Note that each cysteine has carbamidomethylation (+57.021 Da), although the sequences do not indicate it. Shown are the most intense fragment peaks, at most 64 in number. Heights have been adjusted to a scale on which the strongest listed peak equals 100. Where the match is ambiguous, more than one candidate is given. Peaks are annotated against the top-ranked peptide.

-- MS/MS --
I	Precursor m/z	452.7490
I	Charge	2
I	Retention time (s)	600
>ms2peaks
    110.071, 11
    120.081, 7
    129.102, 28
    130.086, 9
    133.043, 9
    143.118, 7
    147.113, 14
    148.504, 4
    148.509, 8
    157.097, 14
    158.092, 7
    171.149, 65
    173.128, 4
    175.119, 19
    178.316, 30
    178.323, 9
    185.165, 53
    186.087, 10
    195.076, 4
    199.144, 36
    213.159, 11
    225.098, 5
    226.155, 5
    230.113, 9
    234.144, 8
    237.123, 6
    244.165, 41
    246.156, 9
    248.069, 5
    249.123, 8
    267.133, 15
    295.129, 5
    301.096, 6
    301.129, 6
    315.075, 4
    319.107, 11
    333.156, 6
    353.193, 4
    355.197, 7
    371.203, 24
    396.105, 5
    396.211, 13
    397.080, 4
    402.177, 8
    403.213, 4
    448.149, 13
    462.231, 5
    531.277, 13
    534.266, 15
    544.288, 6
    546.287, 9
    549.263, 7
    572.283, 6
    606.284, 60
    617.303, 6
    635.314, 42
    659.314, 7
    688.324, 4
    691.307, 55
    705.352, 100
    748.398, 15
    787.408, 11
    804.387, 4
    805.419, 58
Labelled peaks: 147.113 y1 +K, 234.144 y2 +S, 371.203 y3 +H, 534.266 y4 +Y, 635.314 y5 +T, 748.398 y6 +L, 805.419 y7 +G, 403.213 y7++, 157.097 b2 +VG, 130.086 y1-NH3, 353.193 y3-H2O, 617.303 y5-H2O, 787.408 y7-H2O, 129.102 a2, 402.177 internal-TYH, 110.071 immonium H
Ranked matches:
* VGLTYHSK [99%]
Elemental formula: C41H65N11O12; Intensity explained: 27%; Bonds covered: 7 of 7; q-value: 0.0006; Observed mass: 903.483 Da

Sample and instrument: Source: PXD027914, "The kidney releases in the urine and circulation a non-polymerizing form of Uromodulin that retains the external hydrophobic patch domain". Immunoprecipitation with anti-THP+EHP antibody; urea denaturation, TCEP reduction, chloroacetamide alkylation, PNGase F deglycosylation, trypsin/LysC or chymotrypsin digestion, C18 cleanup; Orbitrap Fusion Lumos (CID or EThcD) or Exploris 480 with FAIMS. Sample details: organism: Homo sapiens; method: Orbitrap Fusion Lumos, trypsin digest, EThcD. Protease used: trypsin. Ions fragmented via HCD.